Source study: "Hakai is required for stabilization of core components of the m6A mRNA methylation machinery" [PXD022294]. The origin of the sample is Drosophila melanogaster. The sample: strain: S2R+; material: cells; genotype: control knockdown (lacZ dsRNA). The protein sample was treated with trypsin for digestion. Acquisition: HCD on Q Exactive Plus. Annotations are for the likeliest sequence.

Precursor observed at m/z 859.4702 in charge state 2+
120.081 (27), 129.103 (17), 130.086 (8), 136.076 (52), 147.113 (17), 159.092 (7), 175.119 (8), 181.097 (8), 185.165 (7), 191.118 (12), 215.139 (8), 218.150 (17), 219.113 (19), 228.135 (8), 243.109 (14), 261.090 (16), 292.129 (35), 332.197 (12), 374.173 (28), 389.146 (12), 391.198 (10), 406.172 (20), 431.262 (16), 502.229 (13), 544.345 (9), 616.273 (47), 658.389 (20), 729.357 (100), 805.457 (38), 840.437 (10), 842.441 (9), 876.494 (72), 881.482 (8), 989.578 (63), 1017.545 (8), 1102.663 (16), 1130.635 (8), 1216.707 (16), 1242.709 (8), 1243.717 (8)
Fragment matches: {"F immonium": 120.08, "y1-H2O": 129.10, "y1-NH3": 130.09, "Y immonium": 136.08, "y1": 147.11, "internal-AF-CO": 191.12, "y2": 218.15, "internal-AF": 219.11, "internal-NL": 228.14, "internal-QN": 243.11, "internal-YQ": 292.13, "internal-LAF": 332.20, "b3": 374.17, "internal-VYQ": 391.20, "internal-YQN": 406.17, "y4": 431.26, "b4": 502.23, "y5": 544.35, "b5": 616.27, "y6": 658.39, "b6": 729.36, "y7": 805.46, "b7": 842.44, "y8": 876.49, "y9": 989.58, "y10": 1102.66, "y11": 1216.71}
ID: [Gln->pyro-Glu]-QVYQNLLAFNLNVAK, 99%
Modifications: cyclisation to pyroglutamate on the N-terminus
Chemical formula: C80H124N20O22
Calculated monoisotopic mass: 1716.9199 Da
Mass error: +3.5 ppm
Organism: Drosophila melanogaster
Order taken from the database: Q1-Y3, N12-V13